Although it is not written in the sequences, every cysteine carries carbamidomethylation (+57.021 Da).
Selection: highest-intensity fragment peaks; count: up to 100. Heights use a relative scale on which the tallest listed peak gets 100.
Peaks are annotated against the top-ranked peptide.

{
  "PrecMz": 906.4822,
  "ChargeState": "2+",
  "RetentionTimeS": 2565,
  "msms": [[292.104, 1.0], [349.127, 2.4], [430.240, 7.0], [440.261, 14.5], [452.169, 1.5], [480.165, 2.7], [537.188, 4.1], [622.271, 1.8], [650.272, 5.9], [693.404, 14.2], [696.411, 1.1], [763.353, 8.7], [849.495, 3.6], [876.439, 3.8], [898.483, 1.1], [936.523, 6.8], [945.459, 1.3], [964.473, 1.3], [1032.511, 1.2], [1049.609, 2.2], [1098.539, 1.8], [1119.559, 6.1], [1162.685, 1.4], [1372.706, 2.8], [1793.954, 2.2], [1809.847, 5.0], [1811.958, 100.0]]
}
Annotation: 292.104 = b3, 349.127 = b4, 440.261 = y4, 452.169 = a5, 480.165 = b5, 537.188 = b6, 650.272 = b7, 693.404 = y7, 763.353 = b8, 849.495 = y9, 876.439 = b9, 936.523 = y10, 945.459 = b10-H2O, 1049.609 = y11, 1119.559 = b12, 1162.685 = y12, 1372.706 = b15, 1811.958 = precursor
Peptide call: HN[-17.0265]GGMGLLLSGVPGVPPAR
Probability: 0.70
Neutral mass: 1810.950 Da

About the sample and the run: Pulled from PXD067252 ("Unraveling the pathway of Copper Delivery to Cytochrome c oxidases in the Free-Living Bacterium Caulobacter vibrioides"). Species: Caulobacter vibrioides NA1000. The sample: strain: NA1000; material: whole cells. The digestion used trypsin. Spectra from timsTOF Pro.